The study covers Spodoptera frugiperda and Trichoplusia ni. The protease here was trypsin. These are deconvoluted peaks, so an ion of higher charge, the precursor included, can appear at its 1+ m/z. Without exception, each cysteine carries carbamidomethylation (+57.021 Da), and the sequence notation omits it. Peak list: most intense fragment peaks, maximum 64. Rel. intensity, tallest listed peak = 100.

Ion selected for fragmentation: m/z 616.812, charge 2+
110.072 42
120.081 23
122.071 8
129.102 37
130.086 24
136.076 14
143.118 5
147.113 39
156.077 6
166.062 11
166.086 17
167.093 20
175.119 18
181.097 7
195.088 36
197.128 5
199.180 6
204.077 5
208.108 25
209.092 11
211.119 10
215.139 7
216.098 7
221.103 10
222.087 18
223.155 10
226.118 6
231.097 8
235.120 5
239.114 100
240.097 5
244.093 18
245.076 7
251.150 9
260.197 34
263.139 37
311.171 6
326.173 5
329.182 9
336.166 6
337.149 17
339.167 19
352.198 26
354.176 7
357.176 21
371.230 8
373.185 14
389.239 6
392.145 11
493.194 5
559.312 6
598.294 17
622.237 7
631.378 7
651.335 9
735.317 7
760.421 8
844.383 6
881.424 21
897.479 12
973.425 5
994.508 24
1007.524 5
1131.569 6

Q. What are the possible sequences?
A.
1. THITEFDEIK (prob. 99%)

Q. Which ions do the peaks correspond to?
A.
110.072 → Imm-H
120.081 → Imm-F
129.102 → y1-H2O
130.086 → y1-NH3
147.113 → y1
197.128 → internal IT-H2O
211.119 → a2
215.139 → internal IT
221.103 → b2-H2O
223.155 → internal HI-CO
231.097 → internal TE
239.114 → b2
245.076 → internal DE
251.150 → internal HI
260.197 → y2
326.173 → y5^2+
352.198 → b3
371.230 → y3-H2O
389.239 → y3
392.145 → internal EFD
493.194 → internal TEFD
651.335 → y5
844.383 → b7
881.424 → y7
973.425 → b8
994.508 → y8
1131.569 → y9

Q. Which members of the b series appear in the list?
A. b2, b3, b7 and b8.

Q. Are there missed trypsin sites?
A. Missed sites: 0.

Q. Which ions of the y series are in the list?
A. y1, y2, y3, y5, y7, y8 and y9.

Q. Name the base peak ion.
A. The ion b2 accounts for m/z 239.114: the first 2 residues (TH), charge 1+.